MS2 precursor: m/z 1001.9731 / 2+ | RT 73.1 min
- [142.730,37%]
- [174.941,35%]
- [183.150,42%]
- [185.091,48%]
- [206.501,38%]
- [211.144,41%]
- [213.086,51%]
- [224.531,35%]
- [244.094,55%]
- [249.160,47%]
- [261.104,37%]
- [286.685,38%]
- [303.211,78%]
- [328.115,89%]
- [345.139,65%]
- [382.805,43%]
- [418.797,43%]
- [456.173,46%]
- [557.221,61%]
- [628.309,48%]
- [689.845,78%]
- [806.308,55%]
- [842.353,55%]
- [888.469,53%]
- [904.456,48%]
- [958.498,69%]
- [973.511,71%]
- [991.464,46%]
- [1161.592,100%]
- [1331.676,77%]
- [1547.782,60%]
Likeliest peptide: DPDQTDGLGLSYLSSHIAN
Confidence: 0.90
Other candidates: none found
Modifications: none
Chemical formula: C85H131N23O33
Matched intensity: 43%
Termini: one end was not made by the enzyme
Stretches of unproven order: D1-P2, D6-L8, G9-S11, Y12-L13, S14-N19
Assigned peaks:
185.091 → a2
213.086 → b2
244.094 → int(DQ)
328.115 → b3
345.139 → int(DQT)
456.173 → b4
557.221 → b5
628.309 → y6
842.353 → b8
904.456 → y8
1161.592 → y11
1547.782 → y15

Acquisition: The sample is from Homo sapiens. Recorded for this sample: material: medulla oblongata; clinical group: normal. Proteins were proteolysed with trypsin. Fragmentation was carried out by HCD, with Q Exactive HF as the instrument.